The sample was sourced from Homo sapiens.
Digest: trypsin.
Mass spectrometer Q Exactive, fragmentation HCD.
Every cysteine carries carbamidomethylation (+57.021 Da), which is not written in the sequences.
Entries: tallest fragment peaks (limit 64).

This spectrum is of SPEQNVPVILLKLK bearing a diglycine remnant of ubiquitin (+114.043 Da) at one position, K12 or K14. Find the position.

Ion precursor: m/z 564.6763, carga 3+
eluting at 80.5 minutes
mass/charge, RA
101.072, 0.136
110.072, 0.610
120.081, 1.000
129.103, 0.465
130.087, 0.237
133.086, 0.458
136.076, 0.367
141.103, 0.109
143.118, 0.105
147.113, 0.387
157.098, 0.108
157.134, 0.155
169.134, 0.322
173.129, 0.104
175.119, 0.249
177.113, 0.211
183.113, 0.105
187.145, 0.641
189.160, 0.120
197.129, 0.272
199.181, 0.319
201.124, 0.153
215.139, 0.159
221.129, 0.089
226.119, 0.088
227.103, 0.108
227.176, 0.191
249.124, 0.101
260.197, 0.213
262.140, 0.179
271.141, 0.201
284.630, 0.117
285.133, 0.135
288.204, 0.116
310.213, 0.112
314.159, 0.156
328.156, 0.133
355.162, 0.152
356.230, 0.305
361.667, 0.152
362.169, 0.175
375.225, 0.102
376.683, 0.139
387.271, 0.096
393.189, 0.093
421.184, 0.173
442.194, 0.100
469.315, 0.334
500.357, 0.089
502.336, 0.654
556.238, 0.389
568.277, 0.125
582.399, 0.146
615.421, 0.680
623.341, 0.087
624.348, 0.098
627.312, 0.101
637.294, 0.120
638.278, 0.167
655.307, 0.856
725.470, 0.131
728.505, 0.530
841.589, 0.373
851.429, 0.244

The modified residue is K12: SPEQNVPVILLK(gg)LK. The modification must be on K12, not on K14, to fit y1 at 147.113 and y2 at 260.197.

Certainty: almost certain, 99%
Labelled peaks: 101.072 (immonium Q), 129.103 (y1-H2O), 130.087 (y1-NH3), 147.113 (y1), 157.098 (a2), 260.197 (y2), 310.213 (int PVI), 355.162 (int PEQ), 442.194 (b4), 469.315 (int LLK(gg)), 502.336 (y3), 556.238 (b5), 568.277 (int PEQNV), 582.399 (int ILLK(gg)), 615.421 (y4), 627.312 (a6), 637.294 (b6-H2O), 638.278 (b6-NH3), 655.307 (b6), 728.505 (y5), 841.589 (y6), 851.429 (b8)